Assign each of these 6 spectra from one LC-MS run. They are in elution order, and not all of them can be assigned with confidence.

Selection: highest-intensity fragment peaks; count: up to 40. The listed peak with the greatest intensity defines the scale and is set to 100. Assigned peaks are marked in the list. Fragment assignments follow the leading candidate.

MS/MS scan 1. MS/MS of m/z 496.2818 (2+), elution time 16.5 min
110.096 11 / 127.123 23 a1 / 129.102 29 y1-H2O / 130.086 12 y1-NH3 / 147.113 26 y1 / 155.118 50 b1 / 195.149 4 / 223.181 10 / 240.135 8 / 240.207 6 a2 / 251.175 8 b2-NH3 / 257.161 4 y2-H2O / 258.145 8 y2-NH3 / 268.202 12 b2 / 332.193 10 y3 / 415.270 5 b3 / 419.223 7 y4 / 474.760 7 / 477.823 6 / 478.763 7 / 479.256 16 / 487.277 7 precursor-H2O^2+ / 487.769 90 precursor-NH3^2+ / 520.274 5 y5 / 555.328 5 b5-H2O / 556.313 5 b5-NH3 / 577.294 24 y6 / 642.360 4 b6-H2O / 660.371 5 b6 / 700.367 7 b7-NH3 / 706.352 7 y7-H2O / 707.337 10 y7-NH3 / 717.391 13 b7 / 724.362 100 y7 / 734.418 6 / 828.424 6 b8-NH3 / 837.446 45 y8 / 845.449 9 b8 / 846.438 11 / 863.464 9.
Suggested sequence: (+26)-KLFGTSGQK
Assignment confidence: strong, 90%
Bond coverage: 8 of 8
Source protein: Epidermal growth factor receptor (EGFR, P00533)
Location: 479-487
Neutral mass: 990.549 Da

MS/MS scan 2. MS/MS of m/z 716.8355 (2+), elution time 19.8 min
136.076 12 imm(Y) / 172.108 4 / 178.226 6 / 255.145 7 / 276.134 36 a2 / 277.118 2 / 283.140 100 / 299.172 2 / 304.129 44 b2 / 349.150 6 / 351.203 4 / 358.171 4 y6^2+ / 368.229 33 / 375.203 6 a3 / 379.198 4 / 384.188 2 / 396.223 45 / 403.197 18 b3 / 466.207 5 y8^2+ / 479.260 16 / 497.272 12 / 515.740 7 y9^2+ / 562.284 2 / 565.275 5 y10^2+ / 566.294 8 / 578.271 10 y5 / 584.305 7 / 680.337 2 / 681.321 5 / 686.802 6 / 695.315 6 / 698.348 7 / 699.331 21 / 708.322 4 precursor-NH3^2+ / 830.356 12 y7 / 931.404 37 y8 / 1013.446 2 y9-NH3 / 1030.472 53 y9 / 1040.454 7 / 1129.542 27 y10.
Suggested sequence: (+26)-NYVVTDHGSC(cam)VR
Assignment confidence: moderate, 75%
Neutral mass: 1431.656 Da

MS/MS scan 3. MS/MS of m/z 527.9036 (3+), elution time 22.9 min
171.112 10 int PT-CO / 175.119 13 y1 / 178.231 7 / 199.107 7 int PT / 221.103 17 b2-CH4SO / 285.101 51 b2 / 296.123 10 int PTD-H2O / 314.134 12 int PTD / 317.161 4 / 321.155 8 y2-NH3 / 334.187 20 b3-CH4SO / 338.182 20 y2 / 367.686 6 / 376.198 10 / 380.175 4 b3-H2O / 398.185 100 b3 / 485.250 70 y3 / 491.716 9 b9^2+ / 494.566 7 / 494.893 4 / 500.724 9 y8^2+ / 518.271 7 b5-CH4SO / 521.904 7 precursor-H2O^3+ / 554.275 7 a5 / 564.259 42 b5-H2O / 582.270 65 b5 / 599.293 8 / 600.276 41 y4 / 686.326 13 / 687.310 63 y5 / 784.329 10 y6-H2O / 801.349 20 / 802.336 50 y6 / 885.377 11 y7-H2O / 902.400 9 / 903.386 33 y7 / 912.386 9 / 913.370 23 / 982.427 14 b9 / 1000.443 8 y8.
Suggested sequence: M(ox)HLPSPTDSN(deam)FYR
Assignment confidence: strong, 95%
Bond coverage: 10 of 12
Source protein: Epidermal growth factor receptor (EGFR, P00533)
Location: 987-999
Neutral mass: 1580.689 Da

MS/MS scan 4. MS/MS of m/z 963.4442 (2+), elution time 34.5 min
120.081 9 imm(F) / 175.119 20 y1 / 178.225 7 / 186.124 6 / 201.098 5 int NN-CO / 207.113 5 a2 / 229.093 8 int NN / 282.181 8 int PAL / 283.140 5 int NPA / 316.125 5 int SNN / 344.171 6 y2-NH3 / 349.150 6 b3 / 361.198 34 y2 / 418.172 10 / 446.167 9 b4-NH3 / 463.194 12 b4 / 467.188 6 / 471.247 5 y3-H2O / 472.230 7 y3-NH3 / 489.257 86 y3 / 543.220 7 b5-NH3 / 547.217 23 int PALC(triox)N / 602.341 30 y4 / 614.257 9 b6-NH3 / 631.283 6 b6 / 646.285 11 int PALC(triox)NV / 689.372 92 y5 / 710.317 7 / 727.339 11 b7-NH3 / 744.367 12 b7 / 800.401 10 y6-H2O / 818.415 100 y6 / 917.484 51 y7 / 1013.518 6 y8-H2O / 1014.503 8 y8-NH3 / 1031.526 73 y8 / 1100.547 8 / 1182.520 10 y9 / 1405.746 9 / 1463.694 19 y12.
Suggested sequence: FSNNPALC(triox)NVESIQWR
Assignment confidence: strong, 90%
Bond coverage: 12 of 15
Source protein: Epidermal growth factor receptor (EGFR, P00533)
Location: 150-165
Neutral mass: 1924.874 Da

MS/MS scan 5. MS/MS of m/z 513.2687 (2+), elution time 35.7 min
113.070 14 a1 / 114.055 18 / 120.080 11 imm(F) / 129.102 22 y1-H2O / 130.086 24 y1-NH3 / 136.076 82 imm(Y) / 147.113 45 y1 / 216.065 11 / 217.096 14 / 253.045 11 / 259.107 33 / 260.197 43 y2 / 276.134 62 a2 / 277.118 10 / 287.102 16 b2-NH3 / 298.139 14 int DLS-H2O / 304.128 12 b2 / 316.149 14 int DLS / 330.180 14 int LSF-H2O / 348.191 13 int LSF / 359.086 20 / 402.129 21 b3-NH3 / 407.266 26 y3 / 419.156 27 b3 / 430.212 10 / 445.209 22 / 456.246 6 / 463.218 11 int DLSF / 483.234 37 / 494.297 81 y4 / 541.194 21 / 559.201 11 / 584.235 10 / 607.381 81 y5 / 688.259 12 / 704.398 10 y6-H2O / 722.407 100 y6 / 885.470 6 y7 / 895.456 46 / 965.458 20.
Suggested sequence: (+26)-NYDLSFLK
Assignment confidence: weak, 55%
Neutral mass: 1024.523 Da

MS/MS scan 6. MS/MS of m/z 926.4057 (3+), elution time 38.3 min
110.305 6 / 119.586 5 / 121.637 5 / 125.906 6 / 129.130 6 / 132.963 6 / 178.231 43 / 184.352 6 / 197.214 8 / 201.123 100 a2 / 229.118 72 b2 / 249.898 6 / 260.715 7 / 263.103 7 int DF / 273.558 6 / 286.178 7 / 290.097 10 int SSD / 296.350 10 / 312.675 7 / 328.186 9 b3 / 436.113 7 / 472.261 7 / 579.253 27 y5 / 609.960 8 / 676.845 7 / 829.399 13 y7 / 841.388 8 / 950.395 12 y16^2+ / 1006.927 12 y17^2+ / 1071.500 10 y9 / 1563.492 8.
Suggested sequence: DIVSSDFLSNMSM(ox)DFQNHLGSC(cam)QK with an M+1 precursor
Assignment confidence: weak, 50%
Close rivals: DIVSSDFLSNM(ox)SMDFQNHLGSC(cam)QK with an M+1 precursor - weak, 40%
Source protein: Epidermal growth factor receptor (EGFR, P00533)
Location: 166-189
Neutral mass: 2776.195 Da (M+1 peak)

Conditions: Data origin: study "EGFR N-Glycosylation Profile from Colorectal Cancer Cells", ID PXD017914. Taxon: Homo sapiens. The study profiles site-specific N-glycosylation of EGFR in colorectal cancer cells with altered sialyltransferase ST6Gal1 levels. EGFR was immunoprecipitated from SW48 cells (wild type and ST6Gal1 overexpression) and Caco-2 cells (wild type and ST6Gal1 knockout), and the ~170 kDa band was analysed by glycoproteomics. Sample details: material: EGFR immunoprecipitate from colorectal cancer cells (in-gel digest); extract: EGFR immunoprecipitation, ~170 kDa gel band. Digested with trypsin. The mass spectrometer used was Orbitrap Fusion, with HCD as the fragmentation method.